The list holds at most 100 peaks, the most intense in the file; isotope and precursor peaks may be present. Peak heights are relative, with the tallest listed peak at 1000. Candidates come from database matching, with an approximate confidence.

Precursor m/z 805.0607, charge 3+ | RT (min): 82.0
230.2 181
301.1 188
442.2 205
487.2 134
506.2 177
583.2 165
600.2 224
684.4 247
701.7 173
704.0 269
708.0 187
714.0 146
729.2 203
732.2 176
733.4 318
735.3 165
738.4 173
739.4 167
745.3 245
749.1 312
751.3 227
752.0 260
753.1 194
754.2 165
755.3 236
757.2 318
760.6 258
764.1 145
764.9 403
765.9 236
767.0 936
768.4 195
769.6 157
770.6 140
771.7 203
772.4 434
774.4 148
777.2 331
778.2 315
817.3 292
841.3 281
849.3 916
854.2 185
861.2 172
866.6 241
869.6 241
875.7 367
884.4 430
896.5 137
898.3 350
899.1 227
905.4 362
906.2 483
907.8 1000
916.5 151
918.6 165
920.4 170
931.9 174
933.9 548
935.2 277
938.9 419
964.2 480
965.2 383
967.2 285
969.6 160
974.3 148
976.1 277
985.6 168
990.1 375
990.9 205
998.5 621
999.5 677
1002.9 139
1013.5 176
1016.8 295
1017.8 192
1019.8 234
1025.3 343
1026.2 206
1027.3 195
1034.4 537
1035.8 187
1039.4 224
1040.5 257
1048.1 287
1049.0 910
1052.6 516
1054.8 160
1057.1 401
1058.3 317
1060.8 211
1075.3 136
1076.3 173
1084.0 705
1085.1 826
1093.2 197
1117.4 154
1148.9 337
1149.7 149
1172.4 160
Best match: DNAWLPRGELM[Oxidation]ETHAKMVAEV, 0.99
Mods: oxidation on M11
Elemental formula: C104H165N29O33S2
Species: Schizosaccharomyces pombe
Fragment matches:
- y16²⁺, 907.8
- y20³⁺, 767.0
- b19²⁺, 1084.0
- b16²⁺, 933.9
- y17²⁺, 964.2
- y8, 884.4
- y18²⁺, 1057.1
- b20²⁺, 1148.9
- b15²⁺, 869.6
- b5, 600.2
- b3, 301.1
- b2, 230.2
- y9, 985.6
- b4, 487.2

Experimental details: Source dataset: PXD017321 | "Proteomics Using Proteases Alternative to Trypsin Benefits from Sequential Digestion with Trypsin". Sample source (organism): Schizosaccharomyces pombe OY26. Conditions of this sample: strain: oy26; material: whole cell lysate; extract: in-gel digest with AspN. The protease used was Asp-N. Peptides were fragmented with CID and the spectra were recorded on LTQ Orbitrap Elite. Low-resolution MS/MS; allow 0.5 m/z on fragment masses.